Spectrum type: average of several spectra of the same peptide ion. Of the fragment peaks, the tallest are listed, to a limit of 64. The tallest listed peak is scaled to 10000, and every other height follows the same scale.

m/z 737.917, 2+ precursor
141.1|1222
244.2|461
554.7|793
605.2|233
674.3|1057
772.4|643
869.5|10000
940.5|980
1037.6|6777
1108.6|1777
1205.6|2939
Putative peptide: VVAPAPAPAPEVQTK (90%)
Modifications: none; Molecular formula: C67H111N17O20; Bonds covered: 6 of 14; Source protein: Outer membrane protein A (ompA, P0A910); Residues the ladder does not order: V1-A3, A9-K15
Fragment matches:
- y11²⁺, 554.7
- y7, 772.4
- y8, 869.5
- y9, 940.5
- y10, 1037.6
- y11, 1108.6
- y12, 1205.6

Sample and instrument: The sample derives from Escherichia coli. Fragmentation was done with HCD. Fragment masses are of low resolution, good to about 0.5 m/z.